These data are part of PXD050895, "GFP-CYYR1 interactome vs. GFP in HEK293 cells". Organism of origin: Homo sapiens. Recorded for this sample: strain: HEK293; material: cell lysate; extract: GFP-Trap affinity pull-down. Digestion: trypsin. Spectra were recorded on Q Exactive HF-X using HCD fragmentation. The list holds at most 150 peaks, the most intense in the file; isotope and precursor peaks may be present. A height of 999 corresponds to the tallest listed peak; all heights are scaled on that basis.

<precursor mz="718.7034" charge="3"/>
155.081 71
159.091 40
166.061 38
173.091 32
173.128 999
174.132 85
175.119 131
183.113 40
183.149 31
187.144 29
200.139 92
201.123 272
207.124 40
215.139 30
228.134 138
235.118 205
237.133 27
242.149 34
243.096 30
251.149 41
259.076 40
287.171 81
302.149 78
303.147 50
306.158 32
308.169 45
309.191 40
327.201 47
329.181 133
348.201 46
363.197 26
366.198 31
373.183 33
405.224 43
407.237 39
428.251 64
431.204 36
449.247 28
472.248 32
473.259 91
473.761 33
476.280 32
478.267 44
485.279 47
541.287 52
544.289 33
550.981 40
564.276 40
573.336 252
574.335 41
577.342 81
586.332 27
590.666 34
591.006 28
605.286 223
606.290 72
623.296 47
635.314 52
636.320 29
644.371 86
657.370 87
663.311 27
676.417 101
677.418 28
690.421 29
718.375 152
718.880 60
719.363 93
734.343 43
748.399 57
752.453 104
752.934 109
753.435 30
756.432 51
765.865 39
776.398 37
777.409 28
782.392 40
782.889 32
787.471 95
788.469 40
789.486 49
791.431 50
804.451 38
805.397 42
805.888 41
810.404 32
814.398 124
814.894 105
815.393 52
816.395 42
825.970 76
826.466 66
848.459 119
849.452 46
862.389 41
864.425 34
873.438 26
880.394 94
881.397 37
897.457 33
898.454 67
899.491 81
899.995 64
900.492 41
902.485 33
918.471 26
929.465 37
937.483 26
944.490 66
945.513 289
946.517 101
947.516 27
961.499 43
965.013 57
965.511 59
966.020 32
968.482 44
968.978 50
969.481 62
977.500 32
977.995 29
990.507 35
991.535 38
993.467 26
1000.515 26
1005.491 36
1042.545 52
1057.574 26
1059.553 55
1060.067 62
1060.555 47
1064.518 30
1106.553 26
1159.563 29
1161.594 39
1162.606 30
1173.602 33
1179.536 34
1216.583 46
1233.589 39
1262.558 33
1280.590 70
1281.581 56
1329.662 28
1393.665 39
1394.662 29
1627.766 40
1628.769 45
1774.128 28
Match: TVQVVPHITDAIQEW[Dioxidation]VMR
Estimated probability: 90%
Matched intensity: 38% | Cleavages seen: 15 of 17 | Species: Homo sapiens | Observed mass: 2153.088 Da
Peak annotations:
mz,ion
173.13,a2
201.12,b2
605.29,y4-H2O
329.18,b3
175.12,y1
814.40,y13^2
814.89,y13^2 M+1
880.39,y6
174.13,a2 M+1
606.29,y4-H2O M+1
1280.59,y10
428.25,b4
969.48,y16-H2O^2 M+2
635.31,internal PHITDA
815.39,y13^2 M+2
968.98,y16-H2O^2 M+1
327.20,internal VQV
623.30,y4
348.20,internal PHI
1628.77,y13 M+1
968.48,y16-H2O^2
405.22,y3
805.40,y13-H2O^2
862.39,y6-H2O
805.89,y13-NH3^2
1627.77,y13
564.28,internal PHITD
159.09,imm W
183.11,b2-H2O
1393.67,y11
765.87,y12^2
881.40,y6 M+1
990.51,b17^2
1179.54,y9
306.16,y2
977.50,y16^2
1064.52,y8
978.00,y16^2 M+1
1394.66,y11 M+1
636.32,internal PHITDA M+1
449.25,internal PHIT
993.47,y7